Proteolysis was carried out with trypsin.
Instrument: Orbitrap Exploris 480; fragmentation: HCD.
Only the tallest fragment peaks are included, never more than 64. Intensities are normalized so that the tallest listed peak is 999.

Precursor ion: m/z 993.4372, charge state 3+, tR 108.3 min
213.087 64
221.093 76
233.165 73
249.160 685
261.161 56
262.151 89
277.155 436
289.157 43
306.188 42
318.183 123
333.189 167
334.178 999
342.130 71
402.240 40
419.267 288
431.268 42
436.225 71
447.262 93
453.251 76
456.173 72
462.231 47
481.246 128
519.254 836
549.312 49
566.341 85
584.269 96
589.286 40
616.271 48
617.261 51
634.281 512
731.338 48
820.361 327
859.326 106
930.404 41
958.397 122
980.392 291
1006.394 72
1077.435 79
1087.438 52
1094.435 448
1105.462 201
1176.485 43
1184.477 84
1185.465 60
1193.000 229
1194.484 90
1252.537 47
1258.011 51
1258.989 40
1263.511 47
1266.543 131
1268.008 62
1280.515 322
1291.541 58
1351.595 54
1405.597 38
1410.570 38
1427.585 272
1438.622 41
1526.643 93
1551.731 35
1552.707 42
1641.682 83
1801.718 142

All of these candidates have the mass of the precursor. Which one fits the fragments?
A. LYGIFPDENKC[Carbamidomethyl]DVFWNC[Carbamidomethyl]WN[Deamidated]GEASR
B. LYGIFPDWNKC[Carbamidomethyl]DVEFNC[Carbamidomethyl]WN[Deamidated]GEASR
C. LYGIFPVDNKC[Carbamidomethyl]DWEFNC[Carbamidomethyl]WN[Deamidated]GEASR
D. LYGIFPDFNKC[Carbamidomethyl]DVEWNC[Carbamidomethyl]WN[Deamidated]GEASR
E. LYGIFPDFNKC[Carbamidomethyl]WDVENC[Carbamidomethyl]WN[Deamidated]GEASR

A fits best. Matched b and y ions stand at 18 for A, 14 for B, 14 for C, 15 for D and 14 for E.

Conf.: 99%
Marked peaks: 213.09 (internal PD), 221.09 (internal YG), 233.17 (internal IF-CO), 249.16 (a2), 261.16 (internal IF), 262.15 (y2), 277.16 (b2), 318.18 (internal GIF), 333.19 (y3), 334.18 (b3), 342.13 (internal PDE), 419.27 (a4), 447.26 (b4), 456.17 (internal PDEN), 462.23 (y4), 481.25 (internal YGIF), 519.25 (y5), 584.27 (internal PDENK), 616.27 (y6-H2O), 634.28 (y6), 820.36 (y7), 980.39 (y8), 1094.44 (y9), 1184.48 (y19-NH3^2+), 1193.00 (y19^2+), 1258.01 (y20-NH3^2+), 1280.52 (y10), 1410.57 (y11-NH3), 1427.59 (y11), 1526.64 (y12), 1551.73 (b13), 1641.68 (y13), 1801.72 (y14)